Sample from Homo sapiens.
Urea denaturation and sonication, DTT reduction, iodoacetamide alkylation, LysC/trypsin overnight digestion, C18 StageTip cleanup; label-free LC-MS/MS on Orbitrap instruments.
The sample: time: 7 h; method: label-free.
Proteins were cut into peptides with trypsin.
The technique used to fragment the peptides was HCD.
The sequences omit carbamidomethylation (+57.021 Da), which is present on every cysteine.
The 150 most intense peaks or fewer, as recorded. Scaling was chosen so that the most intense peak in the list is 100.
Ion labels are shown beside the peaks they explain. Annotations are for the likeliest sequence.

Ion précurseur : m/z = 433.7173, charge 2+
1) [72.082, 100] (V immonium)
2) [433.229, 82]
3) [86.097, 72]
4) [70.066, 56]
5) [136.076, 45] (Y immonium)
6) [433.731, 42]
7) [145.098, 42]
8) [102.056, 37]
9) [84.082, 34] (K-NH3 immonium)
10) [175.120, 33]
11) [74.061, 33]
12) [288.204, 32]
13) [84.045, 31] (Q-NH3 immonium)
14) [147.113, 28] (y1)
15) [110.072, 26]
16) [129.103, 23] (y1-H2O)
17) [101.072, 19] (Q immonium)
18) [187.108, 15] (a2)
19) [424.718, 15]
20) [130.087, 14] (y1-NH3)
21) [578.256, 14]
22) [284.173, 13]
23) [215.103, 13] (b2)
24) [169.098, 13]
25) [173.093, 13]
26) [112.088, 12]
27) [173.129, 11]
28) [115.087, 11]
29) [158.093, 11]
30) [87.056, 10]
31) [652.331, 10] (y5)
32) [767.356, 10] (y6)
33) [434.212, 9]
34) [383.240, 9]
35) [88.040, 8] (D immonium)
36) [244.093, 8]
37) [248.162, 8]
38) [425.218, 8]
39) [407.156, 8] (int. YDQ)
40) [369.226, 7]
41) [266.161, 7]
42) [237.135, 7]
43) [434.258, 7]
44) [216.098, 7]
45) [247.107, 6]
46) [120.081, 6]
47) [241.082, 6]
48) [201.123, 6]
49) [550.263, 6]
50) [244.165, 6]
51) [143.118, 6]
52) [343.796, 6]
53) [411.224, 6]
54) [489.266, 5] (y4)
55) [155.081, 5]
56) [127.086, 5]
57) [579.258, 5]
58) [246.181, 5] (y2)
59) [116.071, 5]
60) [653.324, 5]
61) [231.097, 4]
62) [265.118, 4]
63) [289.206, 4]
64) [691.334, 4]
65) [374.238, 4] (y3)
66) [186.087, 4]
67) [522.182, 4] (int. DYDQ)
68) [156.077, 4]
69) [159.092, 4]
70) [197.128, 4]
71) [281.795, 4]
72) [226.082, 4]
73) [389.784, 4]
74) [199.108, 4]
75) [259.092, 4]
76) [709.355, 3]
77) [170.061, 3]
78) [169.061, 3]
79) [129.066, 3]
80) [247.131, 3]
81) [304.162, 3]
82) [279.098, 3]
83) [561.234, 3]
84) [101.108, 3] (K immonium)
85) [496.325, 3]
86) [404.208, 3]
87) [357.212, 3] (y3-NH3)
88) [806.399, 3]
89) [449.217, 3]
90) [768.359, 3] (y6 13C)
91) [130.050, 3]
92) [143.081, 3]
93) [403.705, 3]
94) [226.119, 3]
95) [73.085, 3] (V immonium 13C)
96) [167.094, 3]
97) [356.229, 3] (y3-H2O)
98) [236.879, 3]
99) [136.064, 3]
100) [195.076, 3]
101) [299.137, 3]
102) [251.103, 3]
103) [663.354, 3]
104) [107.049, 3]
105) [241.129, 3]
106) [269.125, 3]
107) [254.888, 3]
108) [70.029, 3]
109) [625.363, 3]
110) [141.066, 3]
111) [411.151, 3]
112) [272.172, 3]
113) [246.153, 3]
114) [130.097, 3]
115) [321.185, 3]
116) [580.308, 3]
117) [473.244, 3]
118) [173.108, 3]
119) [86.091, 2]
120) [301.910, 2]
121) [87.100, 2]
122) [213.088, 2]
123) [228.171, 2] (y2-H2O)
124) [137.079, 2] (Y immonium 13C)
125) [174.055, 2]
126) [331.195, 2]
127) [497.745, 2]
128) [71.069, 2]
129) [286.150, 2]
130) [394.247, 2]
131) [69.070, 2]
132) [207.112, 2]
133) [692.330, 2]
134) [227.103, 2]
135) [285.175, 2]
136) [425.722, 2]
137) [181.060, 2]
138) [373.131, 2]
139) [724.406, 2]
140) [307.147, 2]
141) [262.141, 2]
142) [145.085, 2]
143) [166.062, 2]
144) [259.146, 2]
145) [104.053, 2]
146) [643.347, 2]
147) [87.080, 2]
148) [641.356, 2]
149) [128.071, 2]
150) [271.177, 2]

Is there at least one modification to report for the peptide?
None to report.

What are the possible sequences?
* VDYDQVK: 0.99

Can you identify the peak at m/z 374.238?
The ion y3 accounts for m/z 374.238: the last 3 residues (QVK), charge 1+.

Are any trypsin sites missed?
No missed cleavages.